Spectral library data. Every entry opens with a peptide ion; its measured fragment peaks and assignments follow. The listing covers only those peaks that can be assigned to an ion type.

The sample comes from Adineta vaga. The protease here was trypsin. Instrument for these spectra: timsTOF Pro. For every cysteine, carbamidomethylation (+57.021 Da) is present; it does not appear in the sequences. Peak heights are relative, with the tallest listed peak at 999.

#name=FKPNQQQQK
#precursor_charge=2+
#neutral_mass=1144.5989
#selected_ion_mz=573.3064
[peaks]
276.1715 <52> = b2;
340.1619 <27> = PNQ internal;
403.2316 <22> = y3;
468.2212 <45> = PNQQ internal;
531.2892 <36> = y4;
596.2784 <76> = PNQQQ internal;
659.3458 <56> = y5;
724.3348 <51> = PNQQQQ internal;
756.3607 <25> = y6-17;
773.3892 <112> = y6;
853.4156 <86> = y7-17;
870.4435 <999> = y7;
981.5118 <18> = y8-17;
998.5392 <84> = y8;
999.4982 <12> = b8;
1145.6091 <169> = precursor
Probability: 0.99

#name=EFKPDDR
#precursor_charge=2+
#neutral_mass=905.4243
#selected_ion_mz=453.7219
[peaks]
249.1249 <36> = a2;
259.1073 <27> = b2-18;
290.1458 <161> = y2;
388.1431 <14> = y3-17;
405.1744 <64> = y3;
444.7160 <29> = precursor-18(2+);
485.2000 <127> = y4-17;
502.2253 <999> = y4;
613.2972 <45> = y5-17;
630.3214 <227> = y5;
777.3880 <27> = y6
Probability: 0.99

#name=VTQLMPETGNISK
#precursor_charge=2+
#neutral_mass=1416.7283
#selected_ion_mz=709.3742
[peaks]
230.1142 <15> = TQ internal;
242.1498 <23> = QL internal;
311.1709 <111> = b3-18;
325.1899 <15> = TQL-18 internal;
329.1826 <110> = b3;
343.1980 <63> = TQL internal;
347.2318 <18> = y3;
373.1924 <21> = QLM internal;
414.2740 <43> = a4;
442.2667 <165> = b4;
461.2725 <19> = y4;
474.2365 <35> = TQLM internal;
499.2127 <43> = PETGN internal;
518.2932 <32> = y5;
545.3123 <24> = a5;
573.3079 <68> = b5;
600.3113 <53> = y11-18(2+);
612.2991 <74> = PETGNI internal;
619.3426 <68> = y6;
730.3734 <17> = y7-18;
748.3802 <44> = y7;
827.4249 <44> = y8-18;
845.4366 <999> = y8;
958.4606 <24> = y9-18;
976.4768 <286> = y9;
1089.5601 <182> = y10;
1199.6154 <100> = y11-18;
1217.6188 <26> = y11;
1318.6719 <18> = y12
Probability: 0.99

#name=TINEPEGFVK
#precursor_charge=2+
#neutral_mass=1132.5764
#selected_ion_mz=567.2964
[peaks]
215.1422 <75> = b2;
284.1244 <29> = PEG internal;
329.1817 <96> = b3;
393.2551 <53> = y3;
431.1942 <118> = PEGF internal;
450.2718 <148> = y4;
454.2314 <29> = INEP internal;
458.2322 <74> = b4;
530.2603 <94> = PEGFV internal;
561.3021 <34> = y5-18;
579.3127 <58> = y5;
676.3677 <972> = y6;
805.4113 <202> = y7;
901.4480 <32> = y8-18;
902.4270 <185> = y8-17;
919.4494 <999> = y8;
1032.5411 <83> = y9
Probability: 0.99